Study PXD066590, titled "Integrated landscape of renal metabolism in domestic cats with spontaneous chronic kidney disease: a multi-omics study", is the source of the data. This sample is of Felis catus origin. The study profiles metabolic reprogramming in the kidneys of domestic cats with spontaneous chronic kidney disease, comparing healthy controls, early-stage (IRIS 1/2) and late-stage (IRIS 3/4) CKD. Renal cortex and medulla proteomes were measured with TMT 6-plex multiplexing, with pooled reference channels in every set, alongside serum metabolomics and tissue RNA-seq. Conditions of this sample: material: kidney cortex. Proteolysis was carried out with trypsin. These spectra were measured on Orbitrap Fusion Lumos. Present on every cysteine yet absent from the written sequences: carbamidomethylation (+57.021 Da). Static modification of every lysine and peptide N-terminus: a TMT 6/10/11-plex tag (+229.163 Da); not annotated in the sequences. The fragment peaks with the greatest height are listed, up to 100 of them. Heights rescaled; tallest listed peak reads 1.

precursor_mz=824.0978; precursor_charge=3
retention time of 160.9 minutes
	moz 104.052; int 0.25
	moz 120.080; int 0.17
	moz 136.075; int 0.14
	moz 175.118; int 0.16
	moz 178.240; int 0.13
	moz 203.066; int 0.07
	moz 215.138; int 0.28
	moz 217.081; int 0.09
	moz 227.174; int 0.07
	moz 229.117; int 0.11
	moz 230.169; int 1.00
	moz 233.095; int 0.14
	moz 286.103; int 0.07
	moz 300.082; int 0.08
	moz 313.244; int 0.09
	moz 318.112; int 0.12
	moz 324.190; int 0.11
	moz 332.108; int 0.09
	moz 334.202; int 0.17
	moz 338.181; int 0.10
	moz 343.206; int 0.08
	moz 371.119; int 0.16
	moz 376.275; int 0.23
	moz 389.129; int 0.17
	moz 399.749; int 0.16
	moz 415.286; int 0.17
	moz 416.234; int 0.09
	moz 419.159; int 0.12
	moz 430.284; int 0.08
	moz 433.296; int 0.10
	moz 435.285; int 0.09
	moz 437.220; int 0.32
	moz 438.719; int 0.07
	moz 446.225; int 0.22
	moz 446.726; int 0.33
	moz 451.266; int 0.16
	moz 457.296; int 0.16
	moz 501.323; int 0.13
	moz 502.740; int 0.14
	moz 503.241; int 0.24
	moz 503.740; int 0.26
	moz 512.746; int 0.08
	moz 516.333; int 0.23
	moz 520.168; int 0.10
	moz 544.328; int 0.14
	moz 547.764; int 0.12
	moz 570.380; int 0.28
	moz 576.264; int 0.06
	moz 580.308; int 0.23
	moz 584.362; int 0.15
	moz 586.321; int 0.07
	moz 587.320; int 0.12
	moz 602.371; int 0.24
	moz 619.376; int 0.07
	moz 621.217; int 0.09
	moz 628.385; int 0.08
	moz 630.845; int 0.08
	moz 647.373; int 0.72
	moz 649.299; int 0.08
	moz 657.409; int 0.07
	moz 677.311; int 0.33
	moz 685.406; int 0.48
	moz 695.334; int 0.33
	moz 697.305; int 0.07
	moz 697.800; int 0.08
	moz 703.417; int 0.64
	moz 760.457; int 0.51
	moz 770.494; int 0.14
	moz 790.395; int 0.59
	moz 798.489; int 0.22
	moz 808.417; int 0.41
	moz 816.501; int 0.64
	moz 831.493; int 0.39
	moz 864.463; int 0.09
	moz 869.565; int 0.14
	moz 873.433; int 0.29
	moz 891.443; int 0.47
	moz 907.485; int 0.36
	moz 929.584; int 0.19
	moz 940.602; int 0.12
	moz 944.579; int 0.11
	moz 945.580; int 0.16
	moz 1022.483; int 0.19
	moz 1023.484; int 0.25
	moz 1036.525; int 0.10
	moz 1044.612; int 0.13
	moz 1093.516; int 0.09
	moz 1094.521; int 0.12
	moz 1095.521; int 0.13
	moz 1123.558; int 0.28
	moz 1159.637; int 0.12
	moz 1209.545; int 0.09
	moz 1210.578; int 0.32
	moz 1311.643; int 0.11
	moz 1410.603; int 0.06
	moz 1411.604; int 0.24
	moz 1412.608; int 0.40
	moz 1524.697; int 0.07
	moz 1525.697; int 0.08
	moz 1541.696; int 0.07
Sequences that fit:
  SIATTLIDDTSSEVLDELYR	99%
PTMs: only the fixed ones; Chemical formula: C104[13C]4H177N24[15N]O40; Calculated monoisotopic mass: 2469.2689 Da; Intensity explained: 34%; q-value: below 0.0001; From protein: Tumor necrosis factor alpha-induced protein 8 (TNFAIP8L3, A0ABI7YEA7); Residues: 87-106; Species: Felis catus; Observed mass: 2469.272 Da
What each peak is:
Imm-Y	136.08
y1	175.12
intact tag	230.17
DDT internal	332.11
y2	338.18
b2	430.28
y3	451.27
b3	501.32
y4	580.31
b4-H2O	584.36
b4	602.37
b5-H2O	685.41
y5	695.33
b5	703.42
b6-H2O	798.49
y6	808.42
b6	816.50
y7	907.49
b7	929.58
y8	1036.53
b8	1044.61
y9	1123.56
b9	1159.64
y11	1311.64
y13	1541.70